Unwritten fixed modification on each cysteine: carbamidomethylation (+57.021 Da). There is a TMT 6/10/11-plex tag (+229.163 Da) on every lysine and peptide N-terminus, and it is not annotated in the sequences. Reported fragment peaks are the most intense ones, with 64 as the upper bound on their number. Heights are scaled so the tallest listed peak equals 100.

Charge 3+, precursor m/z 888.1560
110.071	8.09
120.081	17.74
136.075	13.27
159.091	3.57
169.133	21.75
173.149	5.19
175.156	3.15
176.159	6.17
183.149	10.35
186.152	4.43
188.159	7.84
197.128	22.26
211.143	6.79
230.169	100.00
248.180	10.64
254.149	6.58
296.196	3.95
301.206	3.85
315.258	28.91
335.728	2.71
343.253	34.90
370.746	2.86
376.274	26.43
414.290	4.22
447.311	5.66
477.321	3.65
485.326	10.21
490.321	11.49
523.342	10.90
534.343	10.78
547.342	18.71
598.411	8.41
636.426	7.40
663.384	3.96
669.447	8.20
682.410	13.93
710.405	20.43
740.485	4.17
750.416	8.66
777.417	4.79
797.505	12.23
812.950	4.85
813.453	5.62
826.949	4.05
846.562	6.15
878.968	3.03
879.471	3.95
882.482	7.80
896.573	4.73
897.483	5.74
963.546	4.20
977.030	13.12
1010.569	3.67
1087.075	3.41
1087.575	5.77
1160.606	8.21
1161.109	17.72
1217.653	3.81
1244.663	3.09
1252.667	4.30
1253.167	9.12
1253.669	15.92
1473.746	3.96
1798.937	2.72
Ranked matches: no reliable match

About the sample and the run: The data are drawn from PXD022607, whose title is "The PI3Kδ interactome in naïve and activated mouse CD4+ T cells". The biological source of the sample is Mus musculus. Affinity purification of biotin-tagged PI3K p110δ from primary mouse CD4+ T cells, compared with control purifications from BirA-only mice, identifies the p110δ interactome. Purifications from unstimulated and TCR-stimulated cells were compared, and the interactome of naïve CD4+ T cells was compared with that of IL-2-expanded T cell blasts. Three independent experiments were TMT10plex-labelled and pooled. The sample: material: CD4+ T cell blasts; extract: streptavidin affinity purification; mixed: p110δ-AviTag vs control pull-down, unstimulated vs TCR-stimulated. Peptides were generated by digestion with trypsin. MS2 spectra: HCD, acquired on Q Exactive Plus.